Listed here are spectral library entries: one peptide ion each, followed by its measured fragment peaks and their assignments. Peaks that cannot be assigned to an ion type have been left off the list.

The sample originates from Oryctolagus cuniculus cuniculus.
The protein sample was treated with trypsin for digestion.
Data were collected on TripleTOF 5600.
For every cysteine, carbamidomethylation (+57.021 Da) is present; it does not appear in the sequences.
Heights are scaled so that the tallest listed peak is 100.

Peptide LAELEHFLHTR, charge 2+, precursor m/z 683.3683
102.0559 11 immonium E
110.0731 59 immonium H
120.0812 11 immonium F
157.1359 24 a2+
175.1201 27 y1+
185.1290 36 b2+
201.0893 22 internal AE
221.1058 13 internal HT-H2O
239.1160 23 internal HT
251.1488 16 internal LH
257.1393 25 internal HF-CO
267.1093 24 internal EH
276.1655 19 y2+
285.1342 28 internal HF
314.1712 52 b3+
405.7207 15 y6++
413.2275 56 y3+
526.3041 47 y4+
582.3018 16 y9-H2O++
673.3792 98 y5+
793.4197 19 y6-NH3+
810.4349 100 y6+
939.4827 61 y7+
1052.5690 32 y8+
1181.6141 24 y9+
Estimated confidence: confident

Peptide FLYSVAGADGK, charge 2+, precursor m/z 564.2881
120.0805 71 immonium F
130.0884 13 y1-NH3+
136.0765 42 immonium Y
147.1131 13 y1+
187.1082 13 y2-NH3+
204.1344 32 y2+
233.1641 100 a2+
261.1639 30 b2+
390.1969 26 y4+
429.2036 22 y5-H2O+
447.2242 53 y5+
518.2546 56 y6+
617.3298 46 y7+
686.3453 8 y8-H2O+
704.3511 69 y8+
849.4199 24 y9-H2O+
867.4272 61 y9+
980.5107 13 y10+
Estimated confidence: confident

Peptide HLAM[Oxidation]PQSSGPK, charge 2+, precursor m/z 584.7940
130.0861 16 y1-NH3+
223.1530 68 a2+
226.1187 8 internal PQ
226.1572 12 y2-H2O+
244.1635 23 y2+
251.1498 51 b2+
301.1877 16 y3+
304.1732 47 b3-H2O+
322.1910 23 b3+
388.2201 19 y4+
475.2545 38 y5+
552.7905 27 precursor-CH4SO++
700.3652 100 y7+
783.4014 31 y8-CH4SO+
847.4119 19 y8+
854.4399 61 y9-CH4SO+
918.4344 58 y9+
967.5270 50 y10-CH4SO+
1031.5143 23 y10+
Estimated confidence: confident

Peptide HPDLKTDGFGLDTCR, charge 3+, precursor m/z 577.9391
110.0716 100 immonium H
120.0792 29 immonium F
175.1174 23 y1+
235.1160 32 b2+
326.1715 14 internal PDL
332.1391 29 b3-H2O+
335.1450 11 y2+
436.1999 52 y3+
497.2459 14 b9-H2O++
551.2261 39 y4+
664.3143 12 y5+
721.3302 62 y6+
925.4290 56 y8+
1040.4412 17 y9+
1141.4999 18 y10+
Estimated confidence: confident